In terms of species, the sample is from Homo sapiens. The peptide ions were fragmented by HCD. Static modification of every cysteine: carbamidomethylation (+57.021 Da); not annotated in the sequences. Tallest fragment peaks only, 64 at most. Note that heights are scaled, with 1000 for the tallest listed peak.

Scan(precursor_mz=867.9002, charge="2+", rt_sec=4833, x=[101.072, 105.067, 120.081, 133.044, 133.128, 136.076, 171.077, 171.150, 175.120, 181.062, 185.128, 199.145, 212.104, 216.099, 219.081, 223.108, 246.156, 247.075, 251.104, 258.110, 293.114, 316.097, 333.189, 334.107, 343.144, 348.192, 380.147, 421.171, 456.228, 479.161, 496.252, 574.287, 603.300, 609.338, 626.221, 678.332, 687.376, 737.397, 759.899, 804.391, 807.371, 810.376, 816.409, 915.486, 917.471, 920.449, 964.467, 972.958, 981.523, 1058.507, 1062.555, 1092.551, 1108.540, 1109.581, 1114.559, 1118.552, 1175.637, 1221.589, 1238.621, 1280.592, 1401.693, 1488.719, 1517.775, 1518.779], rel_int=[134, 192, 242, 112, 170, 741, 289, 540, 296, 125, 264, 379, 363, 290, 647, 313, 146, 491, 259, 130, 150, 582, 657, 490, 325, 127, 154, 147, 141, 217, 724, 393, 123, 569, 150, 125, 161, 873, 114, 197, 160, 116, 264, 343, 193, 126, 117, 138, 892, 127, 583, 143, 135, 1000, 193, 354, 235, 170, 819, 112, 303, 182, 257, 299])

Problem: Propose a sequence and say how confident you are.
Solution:
1. DMSYEQLMQLYSAR | firm, 99%

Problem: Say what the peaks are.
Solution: 1109.581 [y9], 981.523 [y8], 737.397 [y6], 1238.621 [y10], 136.076 [imm. Y], 496.252 [y4], 333.189 [y3], 219.081 [a2], 316.097 [b3-H2O], 609.338 [y5], 247.075 [b2], 334.107 [b3], 223.108 [internal SY-CO], 1401.693 [y11], 175.120 [y1], 251.104 [internal SY], 479.161 [b4-H2O], 1488.719 [y12], 1221.589 [y10-NH3], 380.147 [internal SYE], 293.114 [internal YE], 421.171 [internal YEQ], 246.156 [y2], 1092.551 [y9-NH3], 101.072 [imm. Q], 258.110 [internal EQ], 810.376 [y13 2+]

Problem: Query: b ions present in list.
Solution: b2 and b3.

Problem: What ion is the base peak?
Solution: That's y9 at m/z 1109.581, in other words the last 9 residues (QLMQLYSAR), charge 1+.

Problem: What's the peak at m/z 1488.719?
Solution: The signal at m/z 1488.719 is annotated y12: the last 12 residues (SYEQLMQLYSAR), charge 1+.

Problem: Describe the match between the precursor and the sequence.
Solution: The m/z calculates to 867.8949, so the error is +6.1 ppm.